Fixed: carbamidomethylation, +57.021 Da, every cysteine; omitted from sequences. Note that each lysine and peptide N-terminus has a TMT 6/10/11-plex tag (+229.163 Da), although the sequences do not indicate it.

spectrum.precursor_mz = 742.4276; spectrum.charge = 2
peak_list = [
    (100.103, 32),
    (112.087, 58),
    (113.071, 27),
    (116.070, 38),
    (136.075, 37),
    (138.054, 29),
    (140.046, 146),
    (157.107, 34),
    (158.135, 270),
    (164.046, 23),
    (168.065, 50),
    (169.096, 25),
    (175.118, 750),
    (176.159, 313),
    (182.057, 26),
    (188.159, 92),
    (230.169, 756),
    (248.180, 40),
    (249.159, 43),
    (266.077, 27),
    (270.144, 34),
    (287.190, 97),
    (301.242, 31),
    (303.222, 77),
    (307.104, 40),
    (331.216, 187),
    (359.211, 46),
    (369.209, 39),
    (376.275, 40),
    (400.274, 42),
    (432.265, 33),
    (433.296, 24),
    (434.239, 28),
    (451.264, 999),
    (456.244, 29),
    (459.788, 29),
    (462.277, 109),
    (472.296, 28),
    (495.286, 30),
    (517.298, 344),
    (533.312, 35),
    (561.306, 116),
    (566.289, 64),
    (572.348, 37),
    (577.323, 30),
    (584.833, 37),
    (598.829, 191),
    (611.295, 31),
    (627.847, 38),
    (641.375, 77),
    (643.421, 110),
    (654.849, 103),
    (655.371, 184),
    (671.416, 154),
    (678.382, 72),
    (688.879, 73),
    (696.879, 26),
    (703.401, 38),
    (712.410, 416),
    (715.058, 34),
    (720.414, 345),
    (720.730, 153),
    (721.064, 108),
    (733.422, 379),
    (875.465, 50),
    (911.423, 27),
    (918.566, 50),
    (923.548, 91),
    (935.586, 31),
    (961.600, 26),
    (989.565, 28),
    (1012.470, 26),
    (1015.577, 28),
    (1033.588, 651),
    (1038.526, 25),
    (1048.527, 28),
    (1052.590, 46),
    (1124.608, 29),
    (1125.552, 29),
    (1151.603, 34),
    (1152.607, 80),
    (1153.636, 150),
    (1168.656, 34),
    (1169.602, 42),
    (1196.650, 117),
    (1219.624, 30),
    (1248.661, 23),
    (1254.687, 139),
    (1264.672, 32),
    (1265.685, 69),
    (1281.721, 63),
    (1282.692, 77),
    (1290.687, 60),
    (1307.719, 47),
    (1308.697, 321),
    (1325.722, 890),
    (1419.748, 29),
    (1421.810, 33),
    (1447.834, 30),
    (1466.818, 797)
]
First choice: TTEKDYIR
Confidence: 99%
Monoisotopic mass: 1482.8448 Da | Share of listed intensity explained: 46% | Protein: Metalloendopeptidase (NEMVEDRAFT_v1g98917, A7RZN5) | Protein positions: 34-41 | Taxon: Nematostella vectensis | Order not shown by the fragments: none
Interpreted peaks: imm(R-NH3) = 112.09; imm(Y) = 136.08; y1-H2O = 157.11; y1 = 175.12; cleaved tag = 230.17; a1 = 303.22; b1 = 331.22; b2 = 432.27; y3-NH3 = 434.24; y3 = 451.26; b4(2+) = 459.79; y5(2+) = 462.28; b5(2+) = 517.30; a3 = 533.31; b3 = 561.31; y4 = 566.29; y7(2+) = 577.32; b6(2+) = 598.83; b7(2+) = 655.37; p-H2O(2+) = 733.42; b4 = 918.57; y5 = 923.55; b5-H2O = 1015.58; b5 = 1033.59; y6 = 1052.59; y7 = 1153.64; a6 = 1168.66; b6 = 1196.65

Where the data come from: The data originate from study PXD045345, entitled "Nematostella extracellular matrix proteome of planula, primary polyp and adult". The sample derives from Nematostella vectensis. The digesting enzyme was trypsin. What were the spectra measured on? Q Exactive.